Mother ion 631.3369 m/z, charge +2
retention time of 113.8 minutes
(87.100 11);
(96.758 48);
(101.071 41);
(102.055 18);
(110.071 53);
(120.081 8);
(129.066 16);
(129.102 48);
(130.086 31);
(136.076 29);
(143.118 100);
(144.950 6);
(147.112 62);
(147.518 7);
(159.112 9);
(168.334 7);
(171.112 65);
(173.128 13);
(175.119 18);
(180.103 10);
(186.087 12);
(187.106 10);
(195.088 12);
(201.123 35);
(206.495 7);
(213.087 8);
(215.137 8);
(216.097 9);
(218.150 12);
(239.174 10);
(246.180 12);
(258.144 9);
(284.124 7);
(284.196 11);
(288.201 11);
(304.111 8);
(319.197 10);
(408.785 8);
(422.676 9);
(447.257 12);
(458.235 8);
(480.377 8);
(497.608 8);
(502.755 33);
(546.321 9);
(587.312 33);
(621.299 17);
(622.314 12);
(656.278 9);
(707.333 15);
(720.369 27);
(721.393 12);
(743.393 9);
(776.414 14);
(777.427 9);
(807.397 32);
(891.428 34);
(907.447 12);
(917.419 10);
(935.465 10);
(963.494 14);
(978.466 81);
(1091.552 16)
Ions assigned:
147.112  y1+
218.150  y2+
319.197  y3+
447.257  y4+
546.321  y5+
776.414  y7+
891.428  y8+
978.466  y9+
1091.552  y10+
171.112  b2+
284.196  b3+
129.102  y1-H2O+
130.086  y1-NH3+
201.123  y2-NH3+
143.118  a2+
304.111  internal SDT
101.071  imm(Q)
102.055  imm(E)
Peptide: GIISDTEVQTAK
ID confidence: 0.99
Modified residues: none
Mass error: +2.5 ppm
Bonds covered: 9 of 11
Precursor neutral mass: 1260.659 Da
Order not fixed by the main ion series: G1-I2, T6-E7

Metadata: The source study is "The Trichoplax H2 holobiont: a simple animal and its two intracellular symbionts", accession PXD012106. The sample is from Trichoplax sp. H2. The enzyme used for digestion was trypsin. MS instrument: Q Exactive | fragmentation: HCD.